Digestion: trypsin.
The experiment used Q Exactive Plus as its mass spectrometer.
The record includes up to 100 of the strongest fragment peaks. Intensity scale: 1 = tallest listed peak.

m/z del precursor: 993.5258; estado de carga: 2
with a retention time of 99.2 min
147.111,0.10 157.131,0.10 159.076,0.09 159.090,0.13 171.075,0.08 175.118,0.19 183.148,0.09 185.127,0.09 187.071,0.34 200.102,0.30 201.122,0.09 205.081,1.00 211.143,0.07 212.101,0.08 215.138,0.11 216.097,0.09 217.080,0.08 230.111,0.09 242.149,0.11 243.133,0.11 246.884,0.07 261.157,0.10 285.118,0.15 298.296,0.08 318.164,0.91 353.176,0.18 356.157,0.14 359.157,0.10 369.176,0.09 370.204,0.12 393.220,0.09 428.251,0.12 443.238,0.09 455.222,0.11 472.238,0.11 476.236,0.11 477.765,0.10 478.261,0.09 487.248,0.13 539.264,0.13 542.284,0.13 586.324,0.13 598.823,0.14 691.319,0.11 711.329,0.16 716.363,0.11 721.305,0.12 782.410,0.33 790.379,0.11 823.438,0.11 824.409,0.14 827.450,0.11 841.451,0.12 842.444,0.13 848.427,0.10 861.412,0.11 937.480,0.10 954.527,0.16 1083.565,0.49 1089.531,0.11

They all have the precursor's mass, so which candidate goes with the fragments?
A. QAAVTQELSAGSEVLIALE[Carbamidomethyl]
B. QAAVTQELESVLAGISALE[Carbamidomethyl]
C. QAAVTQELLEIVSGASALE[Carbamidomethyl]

QAAVTQELLEIVSGASALE[Carbamidomethyl] (C). The b and y ions that match come to 5 for A, 6 for B and 10 for C.

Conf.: 90%
Fragment annotation: [(157.131, "AL-CO internal"), (159.076, "AS internal"), (185.127, "AL internal"), (187.071, "y(1)-H2O"), (200.102, "b(2)"), (201.122, "VT internal"), (205.081, "y(1)"), (212.101, "TQ-H2O internal"), (215.138, "EL-CO internal"), (216.097, "SGA internal"), (230.111, "TQ internal"), (242.149, "AAV internal"), (243.133, "EL internal"), (318.164, "y(2)"), (353.176, "b(4)-NH3"), (359.157, "TQE internal"), (370.204, "b(4)"), (472.238, "TQEL internal"), (476.236, "y(4)"), (691.319, "y(7)"), (711.329, "b(7)-NH3"), (790.379, "y(8)"), (823.438, "b(8)-H2O"), (824.409, "b(8)-NH3"), (841.451, "b(8)"), (937.480, "b(9)-NH3"), (954.527, "b(9)"), (1083.565, "b(10)")]